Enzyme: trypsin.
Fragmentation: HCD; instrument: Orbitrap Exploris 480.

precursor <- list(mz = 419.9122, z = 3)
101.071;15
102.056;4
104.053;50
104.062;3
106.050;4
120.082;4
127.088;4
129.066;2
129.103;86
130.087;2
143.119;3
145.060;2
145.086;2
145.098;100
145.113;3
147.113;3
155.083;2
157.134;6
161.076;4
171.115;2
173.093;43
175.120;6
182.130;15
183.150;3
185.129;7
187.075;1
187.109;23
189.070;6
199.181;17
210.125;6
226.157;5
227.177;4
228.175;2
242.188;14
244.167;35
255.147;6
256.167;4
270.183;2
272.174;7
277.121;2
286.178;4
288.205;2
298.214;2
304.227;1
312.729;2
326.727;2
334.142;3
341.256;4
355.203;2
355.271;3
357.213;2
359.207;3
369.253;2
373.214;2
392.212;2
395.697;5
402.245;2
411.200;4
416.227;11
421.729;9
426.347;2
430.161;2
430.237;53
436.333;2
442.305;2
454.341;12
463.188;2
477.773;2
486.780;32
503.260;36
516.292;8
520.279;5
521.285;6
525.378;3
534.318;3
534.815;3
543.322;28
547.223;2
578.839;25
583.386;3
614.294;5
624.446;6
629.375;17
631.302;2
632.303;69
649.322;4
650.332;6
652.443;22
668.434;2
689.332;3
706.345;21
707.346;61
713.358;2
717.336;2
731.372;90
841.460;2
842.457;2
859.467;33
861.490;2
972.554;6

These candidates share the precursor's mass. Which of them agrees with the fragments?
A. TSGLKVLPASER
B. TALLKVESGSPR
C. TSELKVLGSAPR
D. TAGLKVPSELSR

B, namely TALLKVESGSPR.

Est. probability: 99%
Ions assigned: Imm-E (102.056) | internal SG (145.060) | a2 (145.098) | b2-18 (155.083) | internal AL-28 (157.134) | b2 (173.093) | y1 (175.120) | internal AL (185.129) | internal LL-28 (199.181) | internal LL (227.177) | internal LK (242.188) | y2-17 (255.147) | y2 (272.174) | b3 (286.178) | internal ALL (298.214) | internal LKV (341.256) | internal LLK (355.271) | internal KVE (357.213) | y3 (359.207) | y4 (416.227) | y8(2+) (430.237) | internal LLKV (454.341) | y9-18(2+) (477.773) | y9(2+) (486.780) | y5 (503.260) | y10-18(2+) (534.318) | y10-18(2+) iso1 (534.815) | y10(2+) (543.322) | y11(2+) (578.839) | y6-18 (614.294) | y6 (632.303) | y7-18 (713.358) | y7 (731.372) | y8-18 (841.460) | y8 (859.467) | y9 (972.554)